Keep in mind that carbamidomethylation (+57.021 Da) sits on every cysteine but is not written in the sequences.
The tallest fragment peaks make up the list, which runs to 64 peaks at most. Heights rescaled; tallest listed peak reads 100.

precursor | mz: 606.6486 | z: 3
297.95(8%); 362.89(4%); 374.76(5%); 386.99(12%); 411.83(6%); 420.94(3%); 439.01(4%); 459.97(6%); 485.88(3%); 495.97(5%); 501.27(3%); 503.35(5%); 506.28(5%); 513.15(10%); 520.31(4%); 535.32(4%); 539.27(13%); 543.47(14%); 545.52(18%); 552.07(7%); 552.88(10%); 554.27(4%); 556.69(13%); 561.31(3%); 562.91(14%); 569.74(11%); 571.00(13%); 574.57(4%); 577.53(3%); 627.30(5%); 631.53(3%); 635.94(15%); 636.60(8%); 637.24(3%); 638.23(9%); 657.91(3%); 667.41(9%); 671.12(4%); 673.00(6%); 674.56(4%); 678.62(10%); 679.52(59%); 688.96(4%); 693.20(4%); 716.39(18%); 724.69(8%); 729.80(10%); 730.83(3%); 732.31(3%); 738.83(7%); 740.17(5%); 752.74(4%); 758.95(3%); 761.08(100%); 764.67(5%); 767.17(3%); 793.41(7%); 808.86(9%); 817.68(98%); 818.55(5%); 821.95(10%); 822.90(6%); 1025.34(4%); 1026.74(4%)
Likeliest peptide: ALIYSASYRYSGVPDR
Est. probability: 99%
Modifications: none
Molecular formula: C82H124N22O25
Calculated mass: 1816.9108 Da
Share of listed intensity explained: 56%
Source protein: Immunoglobulin kappa variable 6-15 (Igkv6-15, A0A140T8M5)
Organism: Mus musculus
Neutral mass: 1816.924 Da
Residues the ladder does not order: A1-L2, A6-S7, Y8-R9, Y10-S11, G12-V13, P14-R16
Peak assignments: 297.95 -> b(3), 386.99 -> y(3), 513.15 -> b(9)++, 545.52 -> y(14)+++, 556.69 -> y(9)++, 635.94 -> y(11)++, 638.23 -> b(11)++, 679.52 -> y(12)++, 716.39 -> b(13)++, 761.08 -> y(13)++, 808.86 -> y(14)-NH3++ or y(14)-H2O++, 817.68 -> y(14)++, 1025.34 -> b(9)

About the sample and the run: The sample was sourced from Mus musculus. Recorded for this sample: material: heart ventricle lysate. Protein digestion was performed with trypsin. Fragment spectra were generated by CID and measured on LTQ Orbitrap Discovery. Low-resolution MS/MS; allow 0.5 m/z on fragment masses.